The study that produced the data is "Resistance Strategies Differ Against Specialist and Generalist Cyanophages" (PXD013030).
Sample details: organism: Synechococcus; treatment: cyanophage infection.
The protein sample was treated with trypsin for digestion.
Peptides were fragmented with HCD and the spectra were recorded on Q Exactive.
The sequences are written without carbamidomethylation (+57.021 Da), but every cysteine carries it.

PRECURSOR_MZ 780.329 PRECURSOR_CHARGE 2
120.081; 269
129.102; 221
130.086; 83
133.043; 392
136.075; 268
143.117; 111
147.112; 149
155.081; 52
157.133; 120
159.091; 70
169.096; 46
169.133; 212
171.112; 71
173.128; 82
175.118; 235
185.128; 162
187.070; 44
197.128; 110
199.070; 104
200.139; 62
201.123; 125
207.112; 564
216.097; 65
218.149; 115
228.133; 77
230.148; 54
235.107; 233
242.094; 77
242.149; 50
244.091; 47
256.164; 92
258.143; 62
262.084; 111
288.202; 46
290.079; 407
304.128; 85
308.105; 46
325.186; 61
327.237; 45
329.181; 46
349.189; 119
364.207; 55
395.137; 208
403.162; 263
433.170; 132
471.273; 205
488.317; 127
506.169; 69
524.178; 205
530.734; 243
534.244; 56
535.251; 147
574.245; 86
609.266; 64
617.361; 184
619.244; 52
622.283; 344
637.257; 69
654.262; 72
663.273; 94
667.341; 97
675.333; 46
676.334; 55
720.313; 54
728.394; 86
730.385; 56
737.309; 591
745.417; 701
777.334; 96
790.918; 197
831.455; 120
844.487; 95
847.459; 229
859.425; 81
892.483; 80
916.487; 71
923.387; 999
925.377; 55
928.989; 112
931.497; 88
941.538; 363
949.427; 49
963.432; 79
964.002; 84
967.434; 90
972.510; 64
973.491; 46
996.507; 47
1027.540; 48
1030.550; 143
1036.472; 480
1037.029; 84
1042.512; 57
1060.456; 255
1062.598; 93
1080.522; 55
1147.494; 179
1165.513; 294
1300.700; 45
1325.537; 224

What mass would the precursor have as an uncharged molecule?
From (m/z − 1.00728) × 2 we get 1558.643 Da.

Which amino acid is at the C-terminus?
K, lysine.

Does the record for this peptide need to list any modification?
Negative.

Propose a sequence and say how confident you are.
SFCELWDSGEMAK (0.99)

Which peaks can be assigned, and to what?
120.081 is F immonium, 129.102 is y1-18, 130.086 is y1-17, 133.043 is C(cam) immonium, 147.112 is y1, 159.091 is W immonium, 200.139 is y2-18, 201.123 is y2-17, 207.112 is a2, 218.149 is y2, 235.107 is b2, 349.189 is y3, 395.137 is b3, 403.162 is internal-CEL, 506.169 is b4-18, 524.178 is b4, 535.251 is y5, 609.266 is a5, 622.283 is y6, 637.257 is b5, 663.273 is y11^2, 737.309 is y7, 923.387 is y8, 1036.472 is y9, 1147.494 is y10-18, 1165.513 is y10, 1325.537 is y11

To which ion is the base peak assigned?
Ion: y8. m/z: 923.387. Corresponds to the last 8 residues (WDSGEMAK), charge 1+.

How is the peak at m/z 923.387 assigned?
For m/z 923.387, the assignment is y8: the last 8 residues (WDSGEMAK), charge 1+.

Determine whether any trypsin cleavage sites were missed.
Zero missed sites.